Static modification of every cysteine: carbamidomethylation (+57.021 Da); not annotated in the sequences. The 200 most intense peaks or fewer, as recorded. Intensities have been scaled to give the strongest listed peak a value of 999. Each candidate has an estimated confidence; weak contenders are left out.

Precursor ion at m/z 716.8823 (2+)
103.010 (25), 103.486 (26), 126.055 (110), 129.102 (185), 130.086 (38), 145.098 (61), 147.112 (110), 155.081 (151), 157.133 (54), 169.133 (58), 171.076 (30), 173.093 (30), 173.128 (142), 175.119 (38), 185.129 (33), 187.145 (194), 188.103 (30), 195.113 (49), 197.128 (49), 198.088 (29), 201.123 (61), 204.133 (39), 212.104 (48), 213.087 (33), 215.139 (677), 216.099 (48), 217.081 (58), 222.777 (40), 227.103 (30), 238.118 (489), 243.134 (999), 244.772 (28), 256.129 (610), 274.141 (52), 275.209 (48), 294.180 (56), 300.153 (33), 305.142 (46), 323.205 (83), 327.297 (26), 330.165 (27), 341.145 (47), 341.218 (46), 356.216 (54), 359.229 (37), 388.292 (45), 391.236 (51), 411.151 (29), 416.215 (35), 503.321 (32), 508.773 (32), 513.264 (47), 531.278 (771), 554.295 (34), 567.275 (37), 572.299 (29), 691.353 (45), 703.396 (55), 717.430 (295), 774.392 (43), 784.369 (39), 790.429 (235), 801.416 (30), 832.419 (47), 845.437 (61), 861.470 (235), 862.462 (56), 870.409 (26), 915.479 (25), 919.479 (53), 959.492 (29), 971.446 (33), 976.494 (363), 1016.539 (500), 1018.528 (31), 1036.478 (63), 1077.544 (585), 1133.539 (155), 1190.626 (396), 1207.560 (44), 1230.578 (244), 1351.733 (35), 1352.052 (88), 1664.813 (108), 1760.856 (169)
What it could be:
1. LEITDASAEDLKK	confident, 99%
Modifications: none; Chemical formula: C61H105N15O24; Mass error: +3.0 ppm; Intensity explained: 40%; Observed mass: 1431.750 Da
Assigned peaks: y1-H2O (129.102); y1-NH3 (130.086); y1 (147.112); a2 (215.139); b2 (243.134); y2 (275.209); int. ITD (330.165); b3 (356.216); y3 (388.292); y4 (503.321); b5 (572.299); y6 (703.396); y7 (790.429); y8 (861.470); y9 (976.494); y10 (1077.544); y11 (1190.626)

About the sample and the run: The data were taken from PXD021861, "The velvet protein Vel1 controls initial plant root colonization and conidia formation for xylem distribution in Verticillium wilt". Sampled organism(s): Verticillium dahliae JR2. Sample conditions: strain: JR2; material: mycelium; medium: potato dextrose medium; time: 72 h growth; extract: GFP-Trap affinity pull-down. Protease for the digest: trypsin. Mass spectrometer used: Q Exactive HF. Note that fragments of known charge are reported as if singly charged.